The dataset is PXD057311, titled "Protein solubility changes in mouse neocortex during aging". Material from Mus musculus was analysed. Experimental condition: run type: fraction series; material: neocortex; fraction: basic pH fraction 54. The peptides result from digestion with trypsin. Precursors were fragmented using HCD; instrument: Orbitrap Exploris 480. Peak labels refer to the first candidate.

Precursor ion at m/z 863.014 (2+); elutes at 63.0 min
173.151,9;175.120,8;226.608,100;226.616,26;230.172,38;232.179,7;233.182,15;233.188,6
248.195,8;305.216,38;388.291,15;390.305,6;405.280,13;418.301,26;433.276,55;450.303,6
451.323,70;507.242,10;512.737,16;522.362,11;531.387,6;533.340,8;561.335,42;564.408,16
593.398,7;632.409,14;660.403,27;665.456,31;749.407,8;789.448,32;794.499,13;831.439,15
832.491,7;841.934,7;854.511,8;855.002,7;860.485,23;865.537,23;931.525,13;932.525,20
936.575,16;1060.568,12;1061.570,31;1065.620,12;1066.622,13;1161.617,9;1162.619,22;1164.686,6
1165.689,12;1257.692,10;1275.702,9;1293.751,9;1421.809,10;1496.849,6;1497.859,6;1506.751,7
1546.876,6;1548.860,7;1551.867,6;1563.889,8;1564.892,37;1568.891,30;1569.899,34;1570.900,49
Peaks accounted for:
305.22: cleaved tag
405.28: a1
433.28: b1
451.32: y1
533.34: a2
561.34: b2
564.41: y2
632.41: a3
660.40: b3
665.46: y3
789.45: b4
794.50: y4
832.49: a5
860.49: b5
865.54: y5
931.53: b6
936.58: y6
1060.57: b7
1065.62: y7
1066.62: y7 isotope
1161.62: b8
1164.69: y8
Best candidate: (tmtpro)-QQVEAAETIK(tmtpro)
Est. probability: 0.99
Other possibilities: -
Molecular formula: C63[13C]14H131N15[15N]4O24
Intensity explained: 42%
Bonds covered: 9 of 9
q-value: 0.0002
Organism: Mus musculus
Stretches of unproven order: none